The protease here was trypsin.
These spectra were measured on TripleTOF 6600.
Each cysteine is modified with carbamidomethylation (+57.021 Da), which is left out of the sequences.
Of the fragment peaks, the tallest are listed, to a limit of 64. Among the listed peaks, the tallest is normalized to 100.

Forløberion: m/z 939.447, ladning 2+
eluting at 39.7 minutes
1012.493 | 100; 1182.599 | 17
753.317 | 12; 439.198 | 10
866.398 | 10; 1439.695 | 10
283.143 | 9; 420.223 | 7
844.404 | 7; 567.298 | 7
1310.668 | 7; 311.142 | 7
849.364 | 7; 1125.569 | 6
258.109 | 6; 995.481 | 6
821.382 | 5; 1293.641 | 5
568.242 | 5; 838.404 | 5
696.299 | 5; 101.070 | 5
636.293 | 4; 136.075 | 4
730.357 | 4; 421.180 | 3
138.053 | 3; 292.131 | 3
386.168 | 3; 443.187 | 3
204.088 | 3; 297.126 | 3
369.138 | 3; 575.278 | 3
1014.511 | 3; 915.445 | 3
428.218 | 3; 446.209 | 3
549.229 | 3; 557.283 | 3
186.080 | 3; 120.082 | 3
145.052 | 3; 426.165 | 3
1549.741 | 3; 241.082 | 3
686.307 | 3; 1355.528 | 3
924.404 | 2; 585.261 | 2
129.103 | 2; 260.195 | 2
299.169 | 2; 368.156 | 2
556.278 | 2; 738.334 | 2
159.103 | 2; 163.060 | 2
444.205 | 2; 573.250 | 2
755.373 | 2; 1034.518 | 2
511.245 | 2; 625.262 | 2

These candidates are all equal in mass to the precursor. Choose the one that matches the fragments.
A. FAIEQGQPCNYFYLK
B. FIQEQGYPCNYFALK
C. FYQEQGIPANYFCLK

C. Matched b and y ions stand at 1 for A, 4 for B and 17 for C.

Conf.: very strong, 99%
Assigned peaks: 1012.493 y8 | 1182.599 y10 | 753.317 b6 | 439.198 b3 | 866.398 b7 | 1439.695 y12 | 283.143 a2 | 420.223 y3 | 844.404 y6 | 567.298 y4 | 1310.668 y11 | 311.142 b2 | 849.364 b7-NH3 | 1125.569 y9 | 258.109 internal QE | 995.481 y8-NH3 | 1293.641 y11-NH3 | 568.242 b4 | 696.299 b5 | 101.070 Q immonium | 136.075 Y immonium | 730.357 y5 | 421.180 b3-H2O | 292.131 internal YQ | 386.168 internal QEQ | 443.187 internal QEQG | 915.445 y7 | 428.218 internal EQGI | 549.229 internal YQEQ | 120.082 F immonium | 1549.741 y13-H2O | 129.103 y1-H2O | 260.195 y2 | 299.169 internal QGI | 368.156 internal QEQ-H2O